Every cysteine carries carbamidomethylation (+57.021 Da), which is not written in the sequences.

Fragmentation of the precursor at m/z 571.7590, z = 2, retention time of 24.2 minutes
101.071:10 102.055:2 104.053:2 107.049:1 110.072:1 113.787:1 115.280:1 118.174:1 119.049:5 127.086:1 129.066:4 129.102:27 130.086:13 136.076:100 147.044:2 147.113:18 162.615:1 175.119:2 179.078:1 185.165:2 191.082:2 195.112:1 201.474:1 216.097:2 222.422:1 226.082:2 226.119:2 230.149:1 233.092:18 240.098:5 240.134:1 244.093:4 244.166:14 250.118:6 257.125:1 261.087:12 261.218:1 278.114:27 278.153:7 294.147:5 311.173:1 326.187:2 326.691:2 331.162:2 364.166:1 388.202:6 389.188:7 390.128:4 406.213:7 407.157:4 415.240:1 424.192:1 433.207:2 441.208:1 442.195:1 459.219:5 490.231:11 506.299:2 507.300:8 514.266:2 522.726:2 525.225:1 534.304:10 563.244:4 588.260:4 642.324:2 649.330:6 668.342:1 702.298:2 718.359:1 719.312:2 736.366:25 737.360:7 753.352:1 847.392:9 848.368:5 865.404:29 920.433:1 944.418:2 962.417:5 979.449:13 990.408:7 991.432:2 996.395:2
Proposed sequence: YNESDKQMK
P(correct): 99%
Modified residues: none; Calculated mass: 1141.5074 Da; Precursor error: -3.4 ppm; Share of listed intensity explained: 74%; Backbone bonds with an ion: 8 of 8; Taxon: Homo sapiens; Stretches of unproven order: none
Ion assignments:
147.113  y1 +K
278.153  y2 +M
406.213  y3 +Q
534.304  y4 +K
649.330  y5 +D
736.366  y6 +S
865.404  y7 +E
433.207  y7++
979.449  y8 +N
490.231  y8++
278.114  b2 +YN
407.157  b3 +E
996.395  b8
129.102  y1-H2O
130.086  y1-NH3
388.202  y3-H2O
389.188  y3-NH3
718.359  y6-H2O
847.392  y7-H2O
848.368  y7-NH3
962.417  y8-NH3
261.087  b2-NH3
390.128  b3-NH3
719.312  b6-H2O
250.118  a2
563.244  precursor-NH3++
216.097  NE-CO internal
226.082  NE-H2O internal
244.093  NE internal
331.162  SDK internal
459.219  SDKQ internal
101.071  imm(Q)
102.055  imm(E)
104.053  imm(M)
136.076  imm(Y)

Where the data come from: Material from Homo sapiens was analysed. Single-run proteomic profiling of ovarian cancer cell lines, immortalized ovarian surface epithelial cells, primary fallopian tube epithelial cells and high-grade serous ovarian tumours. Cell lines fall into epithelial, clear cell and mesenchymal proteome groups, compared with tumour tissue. Sample details: material: cell line; strain: PEO4. Enzyme: trypsin. Frag. method: HCD.